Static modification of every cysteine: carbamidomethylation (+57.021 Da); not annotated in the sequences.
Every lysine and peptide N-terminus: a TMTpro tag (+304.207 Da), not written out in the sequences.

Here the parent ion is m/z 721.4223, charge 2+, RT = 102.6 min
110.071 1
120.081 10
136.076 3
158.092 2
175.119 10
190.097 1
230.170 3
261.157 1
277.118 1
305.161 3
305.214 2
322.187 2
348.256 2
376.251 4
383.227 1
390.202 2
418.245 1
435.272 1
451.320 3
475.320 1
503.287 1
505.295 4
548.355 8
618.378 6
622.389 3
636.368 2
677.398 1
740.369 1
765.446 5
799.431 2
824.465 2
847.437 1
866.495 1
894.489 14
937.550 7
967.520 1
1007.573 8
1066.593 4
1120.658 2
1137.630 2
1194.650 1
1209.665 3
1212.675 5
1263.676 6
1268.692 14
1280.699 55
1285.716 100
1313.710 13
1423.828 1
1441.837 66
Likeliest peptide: AELFELLFR
How sure: low
Competing matches: AEIFEIIFR - low
Leucine and isoleucine cannot be told apart here.
Precursor neutral mass: 1440.830 Da
Identified fragments, assuming the first: 120.081 imm F | 158.092 y(1)-NH3 | 175.119 y(1) | 305.161 y(2)-NH3 | 305.214 intact tag | 322.187 y(2) | 348.256 a(1) | 376.251 b(1) | 390.202 int ELF | 418.245 y(3)-NH3 | 435.272 y(3) | 503.287 int LFEL | 505.295 b(2) | 548.355 y(4) | 618.378 b(3) | 677.398 y(5) | 765.446 b(4) | 824.465 y(6) | 866.495 a(5) | 894.489 b(5) | 937.550 y(7) | 1007.573 b(6) | 1066.593 y(8) | 1120.658 b(7) | 1441.837 p

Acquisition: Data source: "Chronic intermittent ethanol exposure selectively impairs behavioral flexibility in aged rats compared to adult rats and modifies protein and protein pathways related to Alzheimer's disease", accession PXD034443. The sample analysed here came from Rattus norvegicus. Experimental condition: material: hippocampus; time: young adult (8 weeks old at start); tmt mix: ethanol gavage and water gavage rats; fraction: 20. enzyme=trypsin. Spectrometer: Q Exactive HF.